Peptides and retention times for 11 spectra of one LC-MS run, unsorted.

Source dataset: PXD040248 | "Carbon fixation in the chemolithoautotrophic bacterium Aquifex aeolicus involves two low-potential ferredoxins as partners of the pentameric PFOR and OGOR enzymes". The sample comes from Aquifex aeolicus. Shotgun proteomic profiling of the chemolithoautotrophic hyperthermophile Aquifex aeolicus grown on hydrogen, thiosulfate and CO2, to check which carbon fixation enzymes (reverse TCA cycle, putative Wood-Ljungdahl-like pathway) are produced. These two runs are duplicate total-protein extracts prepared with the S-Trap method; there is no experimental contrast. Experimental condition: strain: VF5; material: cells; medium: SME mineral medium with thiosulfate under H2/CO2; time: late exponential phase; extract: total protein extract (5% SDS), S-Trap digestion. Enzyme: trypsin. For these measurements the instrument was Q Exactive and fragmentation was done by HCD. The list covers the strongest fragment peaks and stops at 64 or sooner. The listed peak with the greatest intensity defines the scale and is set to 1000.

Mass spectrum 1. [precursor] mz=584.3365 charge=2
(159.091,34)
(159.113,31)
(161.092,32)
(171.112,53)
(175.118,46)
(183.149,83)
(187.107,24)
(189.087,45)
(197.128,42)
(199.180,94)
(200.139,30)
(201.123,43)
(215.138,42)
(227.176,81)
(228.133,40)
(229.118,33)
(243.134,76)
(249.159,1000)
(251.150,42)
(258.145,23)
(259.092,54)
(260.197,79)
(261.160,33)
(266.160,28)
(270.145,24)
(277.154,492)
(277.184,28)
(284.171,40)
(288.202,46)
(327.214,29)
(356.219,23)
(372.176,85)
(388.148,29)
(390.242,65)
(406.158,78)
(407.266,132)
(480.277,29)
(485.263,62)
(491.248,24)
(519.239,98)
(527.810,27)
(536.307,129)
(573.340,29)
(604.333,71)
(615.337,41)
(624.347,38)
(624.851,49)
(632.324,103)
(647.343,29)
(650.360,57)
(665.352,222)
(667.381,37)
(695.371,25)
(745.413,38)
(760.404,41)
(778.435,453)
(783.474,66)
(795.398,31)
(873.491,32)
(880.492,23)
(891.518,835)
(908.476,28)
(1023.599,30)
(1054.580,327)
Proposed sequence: IYLLEEFLK
Est. probability: 99%
Ions assigned:
- internal LL-CO, 199.180
- internal LE-CO, 215.138
- internal LL, 227.176
- internal LE, 243.134
- a2, 249.159
- internal EE, 259.092
- y2, 260.197
- internal FL, 261.160
- b2, 277.154
- internal LLE, 356.219
- internal LEE, 372.176
- internal EEF-H2O, 388.148
- b3, 390.242
- internal EEF, 406.158
- y3, 407.266
- internal LLEE, 485.263
- y4, 536.307
- y5-H2O, 647.343
- y5, 665.352
- y6, 778.435
- y7, 891.518
- b7, 908.476
- y8, 1054.580
RT (min): 139.2

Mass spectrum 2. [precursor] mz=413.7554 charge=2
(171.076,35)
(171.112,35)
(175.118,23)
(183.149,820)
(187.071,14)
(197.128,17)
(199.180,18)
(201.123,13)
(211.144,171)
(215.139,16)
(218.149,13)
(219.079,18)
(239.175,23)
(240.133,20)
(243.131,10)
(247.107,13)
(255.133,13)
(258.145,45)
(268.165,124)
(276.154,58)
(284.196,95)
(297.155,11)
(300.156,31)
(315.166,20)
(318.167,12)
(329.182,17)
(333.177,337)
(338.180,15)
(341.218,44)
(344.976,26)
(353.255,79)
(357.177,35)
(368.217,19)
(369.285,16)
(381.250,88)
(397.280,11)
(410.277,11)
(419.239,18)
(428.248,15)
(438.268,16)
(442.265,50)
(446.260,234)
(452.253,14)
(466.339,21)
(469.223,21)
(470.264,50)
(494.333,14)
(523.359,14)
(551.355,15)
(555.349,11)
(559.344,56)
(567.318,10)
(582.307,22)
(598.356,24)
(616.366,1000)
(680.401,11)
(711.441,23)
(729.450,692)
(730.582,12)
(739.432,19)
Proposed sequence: PLGLIGEK
Est. probability: 99%
Ions assigned:
- internal LG, 171.112
- a2, 183.149
- internal GE, 187.071
- b2, 211.144
- y2-H2O, 258.145
- b3, 268.165
- y2, 276.154
- internal LGL, 284.196
- internal IGE, 300.156
- y3-H2O, 315.166
- y3, 333.177
- internal GLIG, 341.218
- a4, 353.255
- b4, 381.250
- internal LGLI, 397.280
- y4-H2O, 428.248
- y4, 446.260
- a5, 466.339
- b5, 494.333
- a6, 523.359
- b6, 551.355
- y5, 559.344
- y6-H2O, 598.356
- y6, 616.366
- b7, 680.401
- y7-H2O, 711.441
- y7, 729.450
RT (min): 70.0

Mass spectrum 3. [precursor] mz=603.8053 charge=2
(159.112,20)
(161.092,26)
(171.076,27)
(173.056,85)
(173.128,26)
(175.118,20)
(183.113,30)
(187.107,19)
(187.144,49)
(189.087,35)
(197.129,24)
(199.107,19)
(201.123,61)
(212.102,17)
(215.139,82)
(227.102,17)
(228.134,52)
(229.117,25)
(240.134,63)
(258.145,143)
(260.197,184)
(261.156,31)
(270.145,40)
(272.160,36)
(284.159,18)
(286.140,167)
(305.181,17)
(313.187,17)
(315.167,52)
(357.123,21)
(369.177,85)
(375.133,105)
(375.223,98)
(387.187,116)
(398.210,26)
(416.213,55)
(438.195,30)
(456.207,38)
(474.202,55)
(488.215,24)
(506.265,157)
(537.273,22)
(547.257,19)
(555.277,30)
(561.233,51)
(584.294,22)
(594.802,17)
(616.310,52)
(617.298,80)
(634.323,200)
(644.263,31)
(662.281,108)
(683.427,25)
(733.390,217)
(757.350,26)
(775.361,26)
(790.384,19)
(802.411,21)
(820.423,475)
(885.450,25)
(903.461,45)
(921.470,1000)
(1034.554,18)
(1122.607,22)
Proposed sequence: DGITSVQMDIK
Est. probability: 99%
Ions assigned:
- internal SV-CO, 159.112
- internal TS-CO, 161.092
- internal TS-H2O, 171.076
- b2, 173.056
- internal SV, 187.107
- internal IT-CO, 187.144
- internal TS, 189.087
- internal IT-H2O, 197.129
- internal DI-CO, 201.123
- internal IT, 215.139
- internal VQ, 228.134
- internal DI, 229.117
- a3, 258.145
- y2, 260.197
- internal GIT, 272.160
- b3, 286.140
- internal SVQ, 315.167
- b4-H2O, 369.177
- internal QMD, 375.133
- y3, 375.223
- b4, 387.187
- internal TSVQ, 416.213
- b5-H2O, 456.207
- internal VQMD, 474.202
- internal QMDI, 488.215
- y4, 506.265
- b6-H2O, 555.277
- prec-H2O++, 594.802
- y5-H2O, 616.310
- y5-NH3, 617.298
- y5, 634.323
- y6, 733.390
- y7-H2O, 802.411
- y7, 820.423
- y8-H2O, 903.461
- y8, 921.470
- y9, 1034.554
RT (min): 96.5

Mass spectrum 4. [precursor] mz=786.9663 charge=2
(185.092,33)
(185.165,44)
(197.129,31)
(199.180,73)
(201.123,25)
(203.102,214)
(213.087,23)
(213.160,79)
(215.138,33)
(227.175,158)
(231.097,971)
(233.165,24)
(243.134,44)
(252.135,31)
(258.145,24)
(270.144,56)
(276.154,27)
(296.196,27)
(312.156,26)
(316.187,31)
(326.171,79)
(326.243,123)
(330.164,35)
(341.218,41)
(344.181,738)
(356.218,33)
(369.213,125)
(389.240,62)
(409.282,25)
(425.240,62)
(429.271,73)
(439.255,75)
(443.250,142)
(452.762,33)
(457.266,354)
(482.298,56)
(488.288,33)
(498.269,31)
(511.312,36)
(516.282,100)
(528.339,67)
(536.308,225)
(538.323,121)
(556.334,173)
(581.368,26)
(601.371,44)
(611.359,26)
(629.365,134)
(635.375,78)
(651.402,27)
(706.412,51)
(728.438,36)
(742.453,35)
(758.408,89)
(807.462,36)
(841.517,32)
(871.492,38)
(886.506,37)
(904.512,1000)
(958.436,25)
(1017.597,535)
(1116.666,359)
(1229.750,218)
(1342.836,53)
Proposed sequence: TEILVLPTAVFLEK
Est. probability: 99%
Ions assigned:
- internal LV-CO, 185.165
- internal IL-CO, 199.180
- a2, 203.102
- b2-H2O, 213.087
- internal LV, 213.160
- internal EI-CO, 215.138
- internal IL, 227.175
- b2, 231.097
- internal EI, 243.134
- internal PTA-H2O, 252.135
- y2-H2O, 258.145
- internal PTA, 270.144
- y2, 276.154
- a3, 316.187
- b3-H2O, 326.171
- internal ILV, 326.243
- b3, 344.181
- internal EIL, 356.218
- internal PTAV, 369.213
- y3, 389.240
- a4, 429.271
- b4-H2O, 439.255
- y8++, 452.762
- b4, 457.266
- internal PTAVF, 516.282
- a5, 528.339
- y4, 536.308
- b5-H2O, 538.323
- b5, 556.334
- internal PTAVFL, 629.365
- y5, 635.375
- b6-H2O, 651.402
- y6, 706.412
- y7, 807.462
- y8-H2O, 886.506
- y8, 904.512
- y9, 1017.597
- y10, 1116.666
- y11, 1229.750
- y12, 1342.836
RT (min): 140.4

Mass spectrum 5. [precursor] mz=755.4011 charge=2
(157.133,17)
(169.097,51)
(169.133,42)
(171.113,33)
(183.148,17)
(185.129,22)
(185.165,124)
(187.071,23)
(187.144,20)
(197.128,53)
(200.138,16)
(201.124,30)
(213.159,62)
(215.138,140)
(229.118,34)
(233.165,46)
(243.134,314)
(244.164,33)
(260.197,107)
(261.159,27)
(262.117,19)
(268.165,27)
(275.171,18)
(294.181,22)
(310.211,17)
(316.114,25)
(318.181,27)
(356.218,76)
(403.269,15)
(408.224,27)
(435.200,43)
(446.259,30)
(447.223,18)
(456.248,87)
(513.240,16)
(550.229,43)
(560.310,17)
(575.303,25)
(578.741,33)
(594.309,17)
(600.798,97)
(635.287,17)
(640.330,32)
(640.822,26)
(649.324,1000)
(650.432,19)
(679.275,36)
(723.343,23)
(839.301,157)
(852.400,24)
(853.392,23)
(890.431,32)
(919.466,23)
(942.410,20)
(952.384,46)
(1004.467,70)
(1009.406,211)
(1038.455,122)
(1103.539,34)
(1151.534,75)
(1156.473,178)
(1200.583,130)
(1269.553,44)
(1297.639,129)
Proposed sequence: VLPPVNWEEGELK
Est. probability: 99%
Ions assigned:
- internal PV-CO, 169.133
- a2, 185.165
- internal EG, 187.071
- internal PV, 197.128
- b2, 213.159
- y2, 260.197
- internal PPV, 294.181
- b3, 310.211
- internal EEG, 316.114
- internal PPVN, 408.224
- y4, 446.259
- y5, 575.303
- y10++, 600.798
- y11++, 649.324
- internal PPVNWE, 723.343
- y7, 890.431
- y8, 1004.467
- y9, 1103.539
- y10, 1200.583
- y11, 1297.639
Apparently also in the isolation window: LEIFGIC[Carbamidomethyl]EDC[Carbamidomethyl]QK (2+), giving b2 243.134, y2 275.171, b3 356.218, y3 435.200, y4 550.229, b5 560.310, y5 679.275, y6 839.301, y7 952.384, y8 1009.406, y9 1156.473, y10 1269.553
RT (min): 121.4

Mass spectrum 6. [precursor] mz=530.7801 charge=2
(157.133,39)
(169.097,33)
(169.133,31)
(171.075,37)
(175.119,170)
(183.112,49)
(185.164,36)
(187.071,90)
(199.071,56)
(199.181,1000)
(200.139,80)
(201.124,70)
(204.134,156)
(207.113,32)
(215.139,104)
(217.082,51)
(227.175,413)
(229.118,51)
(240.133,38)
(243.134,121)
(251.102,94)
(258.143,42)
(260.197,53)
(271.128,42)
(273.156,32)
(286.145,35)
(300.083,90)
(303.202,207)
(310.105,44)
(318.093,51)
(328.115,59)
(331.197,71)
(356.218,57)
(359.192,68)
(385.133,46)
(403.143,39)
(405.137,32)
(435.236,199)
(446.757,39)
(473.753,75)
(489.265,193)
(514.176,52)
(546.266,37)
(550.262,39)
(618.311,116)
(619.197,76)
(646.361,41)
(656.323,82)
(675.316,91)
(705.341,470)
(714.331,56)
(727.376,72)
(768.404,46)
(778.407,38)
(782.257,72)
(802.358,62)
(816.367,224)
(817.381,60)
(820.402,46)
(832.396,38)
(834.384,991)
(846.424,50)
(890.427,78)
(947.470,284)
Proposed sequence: LLESEGEVGK
Est. probability: 99%
Ions assigned:
- internal EG, 187.071
- internal ES-H2O, 199.071
- a2, 199.181
- internal EV-CO, 201.124
- y2, 204.134
- internal LE-CO, 215.139
- internal ES, 217.082
- b2, 227.175
- internal EV, 229.118
- internal LE, 243.134
- y3, 303.202
- b3, 356.218
- internal ESEG, 403.143
- y5, 489.265
- y6, 618.311
- y7, 705.341
- y8-H2O, 816.367
- y8, 834.384
- y9, 947.470
RT (min): 49.1

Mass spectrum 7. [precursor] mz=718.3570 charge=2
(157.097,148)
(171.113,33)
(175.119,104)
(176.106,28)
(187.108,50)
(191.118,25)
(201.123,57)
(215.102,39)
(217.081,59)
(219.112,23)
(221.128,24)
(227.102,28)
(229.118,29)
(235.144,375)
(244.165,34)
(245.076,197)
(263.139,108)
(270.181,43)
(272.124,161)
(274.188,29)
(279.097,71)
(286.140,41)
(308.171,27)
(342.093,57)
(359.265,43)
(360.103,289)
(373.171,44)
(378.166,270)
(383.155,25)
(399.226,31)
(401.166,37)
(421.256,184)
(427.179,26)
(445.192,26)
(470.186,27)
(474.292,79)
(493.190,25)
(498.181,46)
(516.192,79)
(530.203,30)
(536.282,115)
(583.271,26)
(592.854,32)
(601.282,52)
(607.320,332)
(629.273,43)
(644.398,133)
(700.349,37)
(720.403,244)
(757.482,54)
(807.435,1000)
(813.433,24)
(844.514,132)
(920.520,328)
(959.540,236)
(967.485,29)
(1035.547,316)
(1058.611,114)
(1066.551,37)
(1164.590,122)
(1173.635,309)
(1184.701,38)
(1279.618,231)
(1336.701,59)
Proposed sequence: GVDEDISIADFVR
Est. probability: 99%
Ions assigned:
- b2, 157.097
- y1, 175.119
- internal VD-CO, 187.108
- internal IS, 201.123
- internal VD, 215.102
- internal DE-CO, 217.081
- internal DI, 229.118
- internal DE, 245.076
- b3, 272.124
- y2, 274.188
- internal DED-H2O, 342.093
- internal DED, 360.103
- a4, 373.171
- b4-H2O, 383.155
- b4, 401.166
- y3, 421.256
- internal EDIS, 445.192
- b5-H2O, 498.181
- b5, 516.192
- y4, 536.282
- a6, 601.282
- y5, 607.320
- b6, 629.273
- y6, 720.403
- y7, 807.435
- y8, 920.520
- y9, 1035.547
- y10, 1164.590
- y11, 1279.618
Apparently also in the isolation window: VYDVDSLGIDLVK (2+), giving b2 263.139, y3 359.265, b3 378.166, y4 474.292, y6 644.398, y7 757.482, y8 844.514, y9 959.540, y10 1058.611, y11 1173.635, y12 1336.701
RT (min): 132.0

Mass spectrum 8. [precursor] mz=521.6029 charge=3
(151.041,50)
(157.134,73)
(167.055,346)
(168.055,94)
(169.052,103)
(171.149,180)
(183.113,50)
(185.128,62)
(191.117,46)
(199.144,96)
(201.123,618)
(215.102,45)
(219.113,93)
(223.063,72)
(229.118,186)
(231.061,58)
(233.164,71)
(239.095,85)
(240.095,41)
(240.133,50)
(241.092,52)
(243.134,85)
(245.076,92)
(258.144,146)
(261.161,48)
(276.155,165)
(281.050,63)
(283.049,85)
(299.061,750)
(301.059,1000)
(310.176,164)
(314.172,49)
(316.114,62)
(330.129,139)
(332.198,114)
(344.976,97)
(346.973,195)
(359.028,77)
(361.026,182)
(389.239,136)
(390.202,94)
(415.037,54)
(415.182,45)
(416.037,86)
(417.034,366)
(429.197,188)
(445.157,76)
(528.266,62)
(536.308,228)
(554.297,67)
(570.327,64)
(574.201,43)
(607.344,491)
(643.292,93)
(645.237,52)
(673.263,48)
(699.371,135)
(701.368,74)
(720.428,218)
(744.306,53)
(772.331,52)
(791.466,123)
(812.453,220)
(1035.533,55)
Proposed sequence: VVDDVDEAIAFIEK
Est. probability: 99%
Ions assigned:
- a2, 171.149
- b2, 199.144
- y2-H2O, 258.144
- y2, 276.155
- b3, 314.172
- internal DEA, 316.114
- internal VDD, 330.129
- internal IAF, 332.198
- y3, 389.239
- internal FIE, 390.202
- internal VDEA, 415.182
- b4, 429.197
- internal DDVD, 445.157
- b5, 528.266
- y4, 536.308
- y5, 607.344
- b6, 643.292
- y6, 720.428
- b7, 772.331
- y7, 791.466
- y9, 1035.533
RT (min): 136.3

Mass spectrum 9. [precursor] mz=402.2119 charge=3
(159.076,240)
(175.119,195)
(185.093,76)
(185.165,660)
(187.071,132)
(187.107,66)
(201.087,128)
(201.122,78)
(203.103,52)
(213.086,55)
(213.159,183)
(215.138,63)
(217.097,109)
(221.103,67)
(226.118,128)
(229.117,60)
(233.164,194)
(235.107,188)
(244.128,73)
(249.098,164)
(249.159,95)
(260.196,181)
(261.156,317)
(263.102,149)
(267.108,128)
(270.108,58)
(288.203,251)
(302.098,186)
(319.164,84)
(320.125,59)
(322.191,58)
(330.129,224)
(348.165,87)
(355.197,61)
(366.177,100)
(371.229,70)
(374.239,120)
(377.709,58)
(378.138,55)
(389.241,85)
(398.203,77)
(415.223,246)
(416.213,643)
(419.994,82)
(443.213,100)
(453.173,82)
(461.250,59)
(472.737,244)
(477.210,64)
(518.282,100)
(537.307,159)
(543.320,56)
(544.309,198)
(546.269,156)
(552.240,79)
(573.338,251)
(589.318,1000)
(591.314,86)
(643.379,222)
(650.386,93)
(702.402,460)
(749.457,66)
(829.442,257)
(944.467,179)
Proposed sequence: IFDGEVKPGDK
Est. probability: 99%
Ions assigned:
- a2, 233.164
- y2-H2O, 244.128
- b2, 261.156
- internal PGD, 270.108
- internal DGE, 302.098
- y3, 319.164
- internal FDG, 320.125
- y6++, 322.191
- y7-H2O++, 377.709
- y4-H2O, 398.203
- y8++, 415.223
- y4, 416.213
- y9++, 472.737
- y5, 544.309
- y10++, 546.269
- y6, 643.379
- y8, 829.442
- y9, 944.467
RT (min): 50.0

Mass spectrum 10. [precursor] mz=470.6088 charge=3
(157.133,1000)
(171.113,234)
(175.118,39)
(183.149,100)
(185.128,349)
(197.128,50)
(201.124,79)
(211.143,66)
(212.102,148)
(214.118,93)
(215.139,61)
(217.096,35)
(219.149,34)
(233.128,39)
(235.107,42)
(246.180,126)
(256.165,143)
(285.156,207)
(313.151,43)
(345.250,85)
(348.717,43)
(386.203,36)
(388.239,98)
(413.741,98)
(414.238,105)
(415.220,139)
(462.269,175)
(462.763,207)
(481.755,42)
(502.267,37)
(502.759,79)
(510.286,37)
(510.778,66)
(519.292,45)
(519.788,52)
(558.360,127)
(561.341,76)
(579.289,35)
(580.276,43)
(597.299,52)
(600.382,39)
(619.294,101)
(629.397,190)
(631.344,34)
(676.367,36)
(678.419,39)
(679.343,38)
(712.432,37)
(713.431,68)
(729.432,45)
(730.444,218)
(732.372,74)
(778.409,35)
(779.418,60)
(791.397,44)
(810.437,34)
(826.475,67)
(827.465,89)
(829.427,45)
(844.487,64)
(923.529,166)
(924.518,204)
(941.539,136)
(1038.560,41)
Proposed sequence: AIAVNPNTANVVVK
Est. probability: 99%
Ions assigned:
- a2, 157.133
- internal AV, 171.113
- b2, 185.128
- internal NP, 212.102
- internal VN, 214.118
- y2, 246.180
- b3, 256.165
- internal AVN, 285.156
- internal PNT, 313.151
- y3, 345.250
- internal TANV, 386.203
- y8-H2O++, 413.741
- y8-NH3++, 414.238
- y9-H2O++, 462.269
- y9-NH3++, 462.763
- y10-H2O++, 519.292
- y5, 558.360
- internal PNTANV, 597.299
- y6, 629.397
- y7-H2O, 712.432
- y7, 730.444
- y8-H2O, 826.475
- y8-NH3, 827.465
- y8, 844.487
- y9-H2O, 923.529
- y9-NH3, 924.518
- y9, 941.539
- y10-NH3, 1038.560
RT (min): 83.8

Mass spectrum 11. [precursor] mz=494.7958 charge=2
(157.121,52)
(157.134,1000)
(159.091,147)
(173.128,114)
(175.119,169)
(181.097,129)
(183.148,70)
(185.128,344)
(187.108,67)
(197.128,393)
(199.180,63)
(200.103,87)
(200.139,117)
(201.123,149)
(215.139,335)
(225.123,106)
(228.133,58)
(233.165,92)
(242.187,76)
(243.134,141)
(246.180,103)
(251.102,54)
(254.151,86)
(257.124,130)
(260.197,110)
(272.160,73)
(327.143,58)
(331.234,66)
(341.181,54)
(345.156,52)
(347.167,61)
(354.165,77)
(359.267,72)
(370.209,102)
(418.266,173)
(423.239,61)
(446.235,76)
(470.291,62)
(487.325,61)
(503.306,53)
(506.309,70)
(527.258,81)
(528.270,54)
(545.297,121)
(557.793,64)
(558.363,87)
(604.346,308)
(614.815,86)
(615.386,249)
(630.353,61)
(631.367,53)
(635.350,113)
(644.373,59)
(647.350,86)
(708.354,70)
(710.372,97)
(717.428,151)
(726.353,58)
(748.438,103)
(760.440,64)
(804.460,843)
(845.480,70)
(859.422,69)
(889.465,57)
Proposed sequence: ALSLWSAIK
Est. probability: 99%
Ions assigned:
- a2, 157.134
- imm W, 159.091
- b2, 185.128
- y4-NH3++, 201.123
- y2-H2O, 242.187
- b3-H2O, 254.151
- y2, 260.197
- b3, 272.160
- internal WSA-H2O, 327.143
- y3, 331.234
- internal WSA, 345.156
- y4, 418.266
- y5, 604.346
- y6, 717.428
- y7, 804.460
RT (min): 122.0